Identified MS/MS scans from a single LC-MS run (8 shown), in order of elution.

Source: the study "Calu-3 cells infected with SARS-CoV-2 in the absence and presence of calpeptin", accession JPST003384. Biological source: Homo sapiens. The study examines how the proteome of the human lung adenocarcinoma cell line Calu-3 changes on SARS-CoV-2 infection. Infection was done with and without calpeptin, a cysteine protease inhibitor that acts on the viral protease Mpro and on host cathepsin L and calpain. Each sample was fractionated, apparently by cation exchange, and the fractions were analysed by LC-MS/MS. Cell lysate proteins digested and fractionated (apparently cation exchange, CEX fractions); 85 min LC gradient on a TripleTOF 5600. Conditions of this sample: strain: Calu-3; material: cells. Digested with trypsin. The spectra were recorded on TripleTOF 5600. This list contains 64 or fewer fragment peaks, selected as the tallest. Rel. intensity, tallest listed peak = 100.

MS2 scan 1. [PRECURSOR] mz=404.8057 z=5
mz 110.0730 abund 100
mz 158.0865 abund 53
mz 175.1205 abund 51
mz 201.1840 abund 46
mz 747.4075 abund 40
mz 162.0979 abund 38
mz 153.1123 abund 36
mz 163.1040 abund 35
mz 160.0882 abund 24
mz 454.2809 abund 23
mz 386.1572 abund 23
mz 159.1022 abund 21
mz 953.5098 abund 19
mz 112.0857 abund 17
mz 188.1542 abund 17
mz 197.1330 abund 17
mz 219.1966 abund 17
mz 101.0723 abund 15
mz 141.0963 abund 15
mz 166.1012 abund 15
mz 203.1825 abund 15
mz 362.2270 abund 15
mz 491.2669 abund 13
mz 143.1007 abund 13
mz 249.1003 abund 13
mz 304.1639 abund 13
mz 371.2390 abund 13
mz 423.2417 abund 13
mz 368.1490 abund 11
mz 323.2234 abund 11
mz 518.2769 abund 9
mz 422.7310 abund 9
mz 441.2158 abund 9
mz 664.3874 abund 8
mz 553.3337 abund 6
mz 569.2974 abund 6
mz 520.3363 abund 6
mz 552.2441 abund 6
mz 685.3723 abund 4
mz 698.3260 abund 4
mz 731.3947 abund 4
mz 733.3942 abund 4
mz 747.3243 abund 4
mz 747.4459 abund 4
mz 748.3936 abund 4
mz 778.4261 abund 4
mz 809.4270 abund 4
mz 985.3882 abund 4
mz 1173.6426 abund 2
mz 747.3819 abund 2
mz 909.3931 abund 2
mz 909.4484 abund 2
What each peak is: [(101.0723, "Imm-Q"), (110.0730, "Imm-H"), (175.1205, "y1"), (304.1639, "y2"), (362.2270, "b1"), (422.7310, "b5++"), (441.2158, "y3"), (491.2669, "b6++"), (552.2441, "y4-NH3"), (698.3260, "y5"), (747.4075, "b4"), (909.3931, "y7-NH3")]
Top hit: (+304.21)-GRDNPHINNEQHER
Est. probability: 0.99
Bond coverage: 8 of 13 | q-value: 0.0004 | Protein match: Isoform 2 of Coiled-coil domain-containing protein 50 (CCDC50, Q8IVM0-2) | Taxon: Homo sapiens | Residues whose order the peaks leave open: R2-N4, I7-N9, E10-Q11

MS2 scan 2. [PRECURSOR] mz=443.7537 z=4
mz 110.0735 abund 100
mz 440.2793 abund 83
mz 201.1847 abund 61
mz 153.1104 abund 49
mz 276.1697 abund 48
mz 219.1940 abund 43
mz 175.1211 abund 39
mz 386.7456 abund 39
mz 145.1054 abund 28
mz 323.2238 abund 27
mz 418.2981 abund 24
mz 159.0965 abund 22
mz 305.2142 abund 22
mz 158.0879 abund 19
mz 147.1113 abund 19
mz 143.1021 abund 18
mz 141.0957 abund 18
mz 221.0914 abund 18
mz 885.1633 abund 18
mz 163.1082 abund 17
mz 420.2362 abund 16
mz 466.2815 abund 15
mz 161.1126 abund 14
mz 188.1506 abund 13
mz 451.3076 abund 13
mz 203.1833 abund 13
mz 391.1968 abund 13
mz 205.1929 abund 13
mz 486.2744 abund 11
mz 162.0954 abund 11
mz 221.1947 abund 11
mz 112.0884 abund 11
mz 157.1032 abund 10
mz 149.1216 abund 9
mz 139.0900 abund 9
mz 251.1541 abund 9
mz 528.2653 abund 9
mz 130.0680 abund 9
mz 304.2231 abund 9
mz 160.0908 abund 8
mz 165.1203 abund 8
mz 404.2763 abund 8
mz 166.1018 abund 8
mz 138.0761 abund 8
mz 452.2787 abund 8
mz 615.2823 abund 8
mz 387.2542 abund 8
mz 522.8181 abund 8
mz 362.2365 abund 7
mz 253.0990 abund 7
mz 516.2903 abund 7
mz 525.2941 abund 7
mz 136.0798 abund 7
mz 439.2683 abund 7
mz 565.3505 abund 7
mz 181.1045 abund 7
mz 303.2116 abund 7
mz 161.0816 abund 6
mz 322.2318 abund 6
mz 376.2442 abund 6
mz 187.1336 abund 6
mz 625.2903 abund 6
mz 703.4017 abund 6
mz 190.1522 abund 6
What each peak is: [(110.0735, "Imm-H"), (112.0884, "Imm-R-NH3"), (175.1211, "y1"), (276.1697, "y2"), (305.2142, "whole tag"), (391.1968, "y3"), (418.2981, "b1"), (466.2815, "b5++"), (522.8181, "b6++"), (615.2823, "y5")]
Top hit: (+304.21)-LIDREIISHDTR
Est. probability: 0.99
Bond coverage: 7 of 11 | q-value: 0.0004 | Protein match: NADH-cytochrome b5 reductase 3 (CYB5R3, P00387) | Taxon: Homo sapiens | Residues whose order the peaks leave open: I2-E5, S8-H9

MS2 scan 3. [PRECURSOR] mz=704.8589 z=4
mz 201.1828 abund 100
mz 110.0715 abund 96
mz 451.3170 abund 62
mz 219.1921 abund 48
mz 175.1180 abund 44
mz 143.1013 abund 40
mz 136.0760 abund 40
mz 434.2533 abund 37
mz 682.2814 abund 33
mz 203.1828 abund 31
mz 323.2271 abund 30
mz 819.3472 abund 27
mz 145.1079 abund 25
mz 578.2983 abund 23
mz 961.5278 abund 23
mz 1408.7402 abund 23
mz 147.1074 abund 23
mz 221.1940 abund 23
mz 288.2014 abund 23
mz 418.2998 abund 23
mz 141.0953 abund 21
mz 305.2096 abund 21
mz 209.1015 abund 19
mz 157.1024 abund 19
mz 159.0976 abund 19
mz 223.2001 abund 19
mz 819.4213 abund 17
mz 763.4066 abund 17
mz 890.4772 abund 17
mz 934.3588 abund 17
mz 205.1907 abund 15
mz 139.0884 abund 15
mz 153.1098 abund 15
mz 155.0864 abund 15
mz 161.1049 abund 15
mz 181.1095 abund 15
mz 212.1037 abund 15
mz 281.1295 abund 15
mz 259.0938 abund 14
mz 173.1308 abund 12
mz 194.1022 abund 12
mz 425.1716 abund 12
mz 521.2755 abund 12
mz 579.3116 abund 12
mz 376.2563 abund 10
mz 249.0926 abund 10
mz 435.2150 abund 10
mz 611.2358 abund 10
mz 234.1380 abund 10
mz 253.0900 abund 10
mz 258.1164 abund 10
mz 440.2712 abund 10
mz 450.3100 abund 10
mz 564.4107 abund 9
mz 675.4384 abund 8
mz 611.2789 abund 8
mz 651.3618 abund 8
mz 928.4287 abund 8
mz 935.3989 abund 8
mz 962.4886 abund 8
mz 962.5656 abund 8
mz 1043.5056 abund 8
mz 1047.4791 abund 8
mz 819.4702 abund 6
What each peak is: [(110.0715, "Imm-H"), (175.1180, "y1"), (305.2096, "whole tag"), (425.1716, "y3"), (434.2533, "b1"), (521.2755, "b2"), (578.2983, "b3"), (611.2358, "y4"), (682.2814, "y5"), (819.3472, "y6"), (890.4772, "b6"), (928.4287, "y15++"), (934.3588, "y7"), (961.5278, "b7")]
Top hit: (+304.21)-ESGLQAAHPNSIFLIDHAWTC(+45.99)R
Est. probability: 0.90
Bond coverage: 11 of 21 | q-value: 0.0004 | Protein match: Tubulin--tyrosine ligase-like protein 12 (TTLL12, Q14166) | Taxon: Homo sapiens | Residues whose order the peaks leave open: L4-A6, H8-I15, T20-C21

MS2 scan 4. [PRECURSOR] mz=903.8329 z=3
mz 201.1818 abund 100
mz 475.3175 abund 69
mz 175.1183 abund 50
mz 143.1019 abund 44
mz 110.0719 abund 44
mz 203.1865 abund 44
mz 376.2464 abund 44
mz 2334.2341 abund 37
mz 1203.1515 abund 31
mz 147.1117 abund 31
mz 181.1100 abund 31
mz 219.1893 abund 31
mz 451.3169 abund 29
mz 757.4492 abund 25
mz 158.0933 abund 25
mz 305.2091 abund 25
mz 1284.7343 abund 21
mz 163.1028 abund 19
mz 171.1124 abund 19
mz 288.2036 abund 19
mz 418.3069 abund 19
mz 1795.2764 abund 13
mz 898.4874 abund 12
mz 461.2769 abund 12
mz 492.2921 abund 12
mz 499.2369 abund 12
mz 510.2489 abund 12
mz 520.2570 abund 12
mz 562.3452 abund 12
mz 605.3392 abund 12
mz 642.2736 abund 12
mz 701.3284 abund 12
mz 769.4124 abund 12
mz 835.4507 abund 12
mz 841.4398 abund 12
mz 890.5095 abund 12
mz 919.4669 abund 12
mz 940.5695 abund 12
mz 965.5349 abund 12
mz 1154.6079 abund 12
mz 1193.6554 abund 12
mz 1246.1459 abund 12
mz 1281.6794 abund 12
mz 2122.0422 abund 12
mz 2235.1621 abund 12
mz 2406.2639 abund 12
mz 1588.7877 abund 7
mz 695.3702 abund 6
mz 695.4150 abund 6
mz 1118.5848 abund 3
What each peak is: [(110.0719, "Imm-H"), (158.0933, "y1-NH3"), (175.1183, "y1"), (288.2036, "y2"), (305.2091, "whole tag"), (376.2464, "b1"), (475.3175, "b2"), (757.4492, "y7"), (965.5349, "y9"), (1193.6554, "y11"), (1203.1515, "b20-NH3++"), (2235.1621, "y20"), (2334.2341, "y21")]
Top hit: (+304.21)-AVLSAEQLRDEEVHAGLGELLR
Est. probability: 0.90
Bond coverage: 7 of 21 | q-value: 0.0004 | Protein match: Serpin H1 (SERPINH1, P50454) | Taxon: Homo sapiens | Residues whose order the peaks leave open: L3-E11, E12-V13, H14-A15, G16-L20

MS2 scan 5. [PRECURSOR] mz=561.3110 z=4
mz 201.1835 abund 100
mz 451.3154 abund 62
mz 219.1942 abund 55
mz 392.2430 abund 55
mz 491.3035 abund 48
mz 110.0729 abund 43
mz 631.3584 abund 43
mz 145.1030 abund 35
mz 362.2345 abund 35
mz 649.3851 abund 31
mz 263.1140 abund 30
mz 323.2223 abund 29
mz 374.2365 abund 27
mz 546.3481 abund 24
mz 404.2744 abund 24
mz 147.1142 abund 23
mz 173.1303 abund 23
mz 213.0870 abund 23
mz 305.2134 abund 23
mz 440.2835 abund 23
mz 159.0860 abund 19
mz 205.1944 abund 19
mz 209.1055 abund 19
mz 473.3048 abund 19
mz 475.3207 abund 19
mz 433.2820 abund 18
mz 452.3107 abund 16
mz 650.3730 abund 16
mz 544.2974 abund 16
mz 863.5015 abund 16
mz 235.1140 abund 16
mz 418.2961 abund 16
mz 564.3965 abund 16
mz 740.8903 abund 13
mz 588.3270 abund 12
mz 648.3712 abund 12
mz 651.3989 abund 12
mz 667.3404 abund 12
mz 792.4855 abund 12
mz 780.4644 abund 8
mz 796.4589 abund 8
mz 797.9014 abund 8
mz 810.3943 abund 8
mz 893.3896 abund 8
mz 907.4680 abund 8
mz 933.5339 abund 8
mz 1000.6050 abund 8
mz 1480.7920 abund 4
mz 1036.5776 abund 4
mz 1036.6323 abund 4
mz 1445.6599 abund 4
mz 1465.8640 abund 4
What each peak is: [(110.0729, "Imm-H"), (305.2134, "whole tag"), (392.2430, "b1"), (451.3154, "y1"), (473.3048, "b2-H2O"), (491.3035, "b2"), (649.3851, "b4"), (667.3404, "y9++"), (740.8903, "y10++"), (863.5015, "y5"), (1480.7920, "y10")]
Top hit: (+304.21)-SVASLFDAFHAGFHK(+304.21)
Est. probability: 0.99
Bond coverage: 7 of 14 | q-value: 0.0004 | Protein match: Probable E3 ubiquitin-protein ligase HERC4 (HERC4, Q5GLZ8) | Taxon: Homo sapiens | Residues whose order the peaks leave open: A3-S4, D7-H10, A11-H14

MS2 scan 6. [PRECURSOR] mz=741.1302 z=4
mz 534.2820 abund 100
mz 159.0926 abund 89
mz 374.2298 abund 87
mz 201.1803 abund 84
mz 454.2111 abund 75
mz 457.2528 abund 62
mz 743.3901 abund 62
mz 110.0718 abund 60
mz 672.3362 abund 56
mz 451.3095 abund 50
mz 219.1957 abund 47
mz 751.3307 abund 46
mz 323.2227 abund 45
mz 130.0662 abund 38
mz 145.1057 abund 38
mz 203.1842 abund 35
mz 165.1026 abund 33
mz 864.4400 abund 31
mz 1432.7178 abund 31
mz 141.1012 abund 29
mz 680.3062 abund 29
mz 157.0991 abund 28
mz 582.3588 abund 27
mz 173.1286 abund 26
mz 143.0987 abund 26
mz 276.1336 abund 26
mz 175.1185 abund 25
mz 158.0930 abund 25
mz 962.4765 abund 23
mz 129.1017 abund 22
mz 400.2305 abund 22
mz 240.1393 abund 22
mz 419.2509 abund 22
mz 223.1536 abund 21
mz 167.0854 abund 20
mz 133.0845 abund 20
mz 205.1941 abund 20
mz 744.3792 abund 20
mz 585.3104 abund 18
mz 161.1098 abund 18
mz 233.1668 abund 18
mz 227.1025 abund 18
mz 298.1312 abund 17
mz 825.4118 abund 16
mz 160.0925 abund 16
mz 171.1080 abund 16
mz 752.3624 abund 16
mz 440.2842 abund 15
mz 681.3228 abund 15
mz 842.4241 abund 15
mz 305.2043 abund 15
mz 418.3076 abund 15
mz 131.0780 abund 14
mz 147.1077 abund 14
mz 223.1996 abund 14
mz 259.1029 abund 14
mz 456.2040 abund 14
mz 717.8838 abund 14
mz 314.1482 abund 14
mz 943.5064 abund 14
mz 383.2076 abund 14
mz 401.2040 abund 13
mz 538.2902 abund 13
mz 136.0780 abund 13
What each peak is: [(110.0718, "Imm-H"), (158.0930, "y1-NH3"), (159.0926, "Imm-W"), (175.1185, "y1"), (383.2076, "y4-NH3"), (400.2305, "y4"), (419.2509, "b1"), (457.2528, "y5"), (534.2820, "b2"), (538.2902, "b7++"), (585.3104, "y6"), (672.3362, "y7"), (743.3901, "y8"), (825.4118, "b5"), (943.5064, "y10"), (962.4765, "b6"), (1432.7178, "b10")]
Top hit: (+304.21)-NDPGHHIIEDMWLGVTVASQGPAGR
Est. probability: 0.99
Bond coverage: 13 of 24 | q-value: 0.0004 | Protein match: Integrin alpha-3 (ITGA3, P26006) | Taxon: Homo sapiens | Residues whose order the peaks leave open: P3-H5, I8-D10, M11-V15, T16-V17, P22-G24

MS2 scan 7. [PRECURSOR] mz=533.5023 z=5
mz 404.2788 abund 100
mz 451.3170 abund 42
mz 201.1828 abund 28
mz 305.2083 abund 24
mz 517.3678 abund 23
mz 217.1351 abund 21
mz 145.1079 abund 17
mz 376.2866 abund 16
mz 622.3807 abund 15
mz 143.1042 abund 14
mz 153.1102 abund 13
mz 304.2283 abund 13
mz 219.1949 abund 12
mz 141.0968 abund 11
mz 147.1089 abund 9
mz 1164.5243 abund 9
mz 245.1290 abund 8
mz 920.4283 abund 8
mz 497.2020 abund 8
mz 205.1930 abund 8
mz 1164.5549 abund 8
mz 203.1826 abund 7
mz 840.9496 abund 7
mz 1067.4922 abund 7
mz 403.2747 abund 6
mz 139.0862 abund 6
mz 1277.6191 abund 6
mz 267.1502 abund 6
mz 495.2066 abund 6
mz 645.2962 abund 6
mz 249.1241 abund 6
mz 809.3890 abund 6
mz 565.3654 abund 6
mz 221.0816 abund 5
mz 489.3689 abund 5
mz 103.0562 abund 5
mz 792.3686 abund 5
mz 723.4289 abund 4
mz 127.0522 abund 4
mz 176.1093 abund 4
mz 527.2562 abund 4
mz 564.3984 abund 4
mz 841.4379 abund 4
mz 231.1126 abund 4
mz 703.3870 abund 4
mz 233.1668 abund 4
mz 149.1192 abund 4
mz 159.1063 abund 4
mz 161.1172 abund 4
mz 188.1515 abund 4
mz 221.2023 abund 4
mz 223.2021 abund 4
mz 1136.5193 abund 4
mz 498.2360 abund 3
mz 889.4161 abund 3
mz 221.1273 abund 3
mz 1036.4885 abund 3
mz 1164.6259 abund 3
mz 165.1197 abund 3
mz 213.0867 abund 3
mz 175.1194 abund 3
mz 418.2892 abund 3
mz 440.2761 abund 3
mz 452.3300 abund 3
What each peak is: [(376.2866, "a1"), (404.2788, "b1"), (451.3170, "y1"), (489.3689, "a2"), (517.3678, "b2"), (565.3654, "y2"), (622.3807, "y3"), (703.3870, "b9++"), (723.4289, "y4"), (840.9496, "b11++")]
Top hit: (+304.21)-VLPFFERPDFQLFTGNK(+304.21)
Est. probability: 0.99
Bond coverage: 8 of 16 | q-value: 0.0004 | Protein match: ERO1-like protein alpha (ERO1A, Q96HE7) | Taxon: Homo sapiens | Residues whose order the peaks leave open: P3-D9, F10-Q11, L12-F13

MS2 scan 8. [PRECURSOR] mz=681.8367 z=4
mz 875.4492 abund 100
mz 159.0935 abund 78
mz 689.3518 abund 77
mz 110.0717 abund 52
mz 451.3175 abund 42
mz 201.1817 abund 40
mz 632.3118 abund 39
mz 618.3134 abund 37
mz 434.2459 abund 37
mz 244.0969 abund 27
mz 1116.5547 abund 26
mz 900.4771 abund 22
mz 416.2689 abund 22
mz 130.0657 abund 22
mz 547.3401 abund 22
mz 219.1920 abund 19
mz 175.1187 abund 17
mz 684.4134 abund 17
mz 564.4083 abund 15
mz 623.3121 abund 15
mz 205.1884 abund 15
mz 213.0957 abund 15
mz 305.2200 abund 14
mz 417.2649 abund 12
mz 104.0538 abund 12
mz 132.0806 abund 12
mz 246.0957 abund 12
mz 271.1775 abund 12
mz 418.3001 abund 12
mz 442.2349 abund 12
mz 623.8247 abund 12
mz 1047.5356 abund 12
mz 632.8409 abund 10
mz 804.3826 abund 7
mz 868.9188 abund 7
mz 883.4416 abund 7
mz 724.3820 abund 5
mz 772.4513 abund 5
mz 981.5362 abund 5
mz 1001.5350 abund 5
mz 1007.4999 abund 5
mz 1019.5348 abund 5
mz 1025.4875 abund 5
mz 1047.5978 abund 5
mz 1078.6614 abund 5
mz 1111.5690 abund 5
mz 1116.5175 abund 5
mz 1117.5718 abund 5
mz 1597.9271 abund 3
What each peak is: [(104.0538, "Imm-M"), (110.0717, "Imm-H"), (159.0935, "Imm-W"), (175.1187, "y1"), (271.1775, "y2-NH3"), (416.2689, "y3"), (547.3401, "b2"), (618.3134, "y5"), (623.3121, "b8-H2O++"), (632.3118, "b8++"), (689.3518, "y6"), (804.3826, "b11++"), (868.9188, "b12++"), (875.4492, "y7"), (900.4771, "b5"), (1047.5356, "b6"), (1116.5547, "b7-H2O"), (1117.5718, "y9")]
Top hit: (+304.21)-ELHSEFSEVMNEIWASDQIR
Est. probability: 0.98
Bond coverage: 11 of 19 | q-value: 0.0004 | Protein match: Trifunctional enzyme subunit alpha, mitochondrial (HADHA, P40939) | Taxon: Homo sapiens | Residues whose order the peaks leave open: E1-L2, H3-E5, S7-E8, V9-N11, S16-D17, Q18-I19